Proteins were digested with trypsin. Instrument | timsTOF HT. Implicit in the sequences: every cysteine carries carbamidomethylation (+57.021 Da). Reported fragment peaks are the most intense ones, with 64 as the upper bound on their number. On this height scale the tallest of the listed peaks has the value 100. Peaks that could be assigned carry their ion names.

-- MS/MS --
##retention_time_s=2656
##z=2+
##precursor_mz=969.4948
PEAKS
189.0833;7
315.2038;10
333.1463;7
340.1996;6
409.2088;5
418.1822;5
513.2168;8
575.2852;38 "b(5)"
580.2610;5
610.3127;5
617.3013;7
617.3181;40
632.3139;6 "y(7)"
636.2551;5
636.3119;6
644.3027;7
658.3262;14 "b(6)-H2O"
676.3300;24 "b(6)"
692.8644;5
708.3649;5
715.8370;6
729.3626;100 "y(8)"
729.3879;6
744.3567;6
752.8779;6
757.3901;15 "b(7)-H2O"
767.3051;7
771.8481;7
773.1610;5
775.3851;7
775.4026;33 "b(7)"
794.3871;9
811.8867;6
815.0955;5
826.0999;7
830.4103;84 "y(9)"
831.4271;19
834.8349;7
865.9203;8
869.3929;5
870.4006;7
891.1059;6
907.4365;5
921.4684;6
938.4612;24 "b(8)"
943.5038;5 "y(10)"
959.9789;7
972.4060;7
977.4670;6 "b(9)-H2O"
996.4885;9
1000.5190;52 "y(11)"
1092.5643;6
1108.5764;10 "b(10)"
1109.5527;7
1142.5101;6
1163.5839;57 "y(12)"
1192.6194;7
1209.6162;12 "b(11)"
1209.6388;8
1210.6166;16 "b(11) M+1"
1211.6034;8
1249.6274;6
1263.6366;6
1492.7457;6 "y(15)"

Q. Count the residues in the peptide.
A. A total of 19 residues.

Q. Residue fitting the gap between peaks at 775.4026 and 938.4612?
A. Gap 163.0586: tyrosine (Y), residue mass 163.0633.

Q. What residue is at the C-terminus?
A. Arginine (R).

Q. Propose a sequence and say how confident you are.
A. FGQIETVYGITPGGGGTQR 0.99

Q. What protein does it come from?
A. 3-hydroxypropionyl-coenzyme A dehydratase (NEF87_002373, A0ABY6HRF2), residues 131 to 149.

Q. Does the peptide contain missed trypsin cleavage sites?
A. No missed sites.